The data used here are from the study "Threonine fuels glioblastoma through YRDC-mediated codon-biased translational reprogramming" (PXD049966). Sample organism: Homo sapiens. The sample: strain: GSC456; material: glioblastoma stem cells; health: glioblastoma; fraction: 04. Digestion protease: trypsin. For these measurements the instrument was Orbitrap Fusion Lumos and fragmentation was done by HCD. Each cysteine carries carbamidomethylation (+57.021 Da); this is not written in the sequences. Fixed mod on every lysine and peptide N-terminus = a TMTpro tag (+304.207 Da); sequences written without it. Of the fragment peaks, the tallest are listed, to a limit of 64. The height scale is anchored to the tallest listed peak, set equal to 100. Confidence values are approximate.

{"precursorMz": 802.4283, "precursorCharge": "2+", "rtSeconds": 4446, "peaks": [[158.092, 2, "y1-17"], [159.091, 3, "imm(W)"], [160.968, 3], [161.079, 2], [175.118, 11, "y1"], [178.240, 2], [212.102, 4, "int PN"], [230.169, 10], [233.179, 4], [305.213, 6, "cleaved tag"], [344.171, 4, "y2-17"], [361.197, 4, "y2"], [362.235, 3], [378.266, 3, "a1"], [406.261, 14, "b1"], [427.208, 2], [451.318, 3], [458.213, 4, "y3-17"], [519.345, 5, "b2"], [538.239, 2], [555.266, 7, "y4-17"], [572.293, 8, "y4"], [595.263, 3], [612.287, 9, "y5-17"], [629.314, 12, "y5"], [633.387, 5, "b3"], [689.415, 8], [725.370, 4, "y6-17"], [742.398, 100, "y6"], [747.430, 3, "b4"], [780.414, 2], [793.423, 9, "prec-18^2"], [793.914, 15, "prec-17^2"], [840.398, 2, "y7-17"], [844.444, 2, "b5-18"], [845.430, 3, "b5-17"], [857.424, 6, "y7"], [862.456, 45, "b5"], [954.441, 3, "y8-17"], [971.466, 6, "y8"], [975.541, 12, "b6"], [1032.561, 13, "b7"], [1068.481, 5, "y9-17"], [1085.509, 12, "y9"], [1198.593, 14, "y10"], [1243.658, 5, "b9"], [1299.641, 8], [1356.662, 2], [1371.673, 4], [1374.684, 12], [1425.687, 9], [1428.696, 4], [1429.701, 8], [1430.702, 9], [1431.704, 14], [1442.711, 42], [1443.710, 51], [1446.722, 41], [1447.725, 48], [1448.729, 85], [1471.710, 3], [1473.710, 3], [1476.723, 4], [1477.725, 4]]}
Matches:
  TLNNDLGPNWR - 99%
PTMs: only the fixed ones
Chemical formula: C64[13C]7H111N19[15N]2O21
Calculated monoisotopic mass: 1602.8439 Da
Bonds covered: 9 of 10
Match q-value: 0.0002
Source protein: Atypical kinase COQ8A, mitochondrial (COQ8A, Q8NI60)
Organism: Homo sapiens
Observed mass: 1602.842 Da
Order not fixed by the main ion series: P8-N9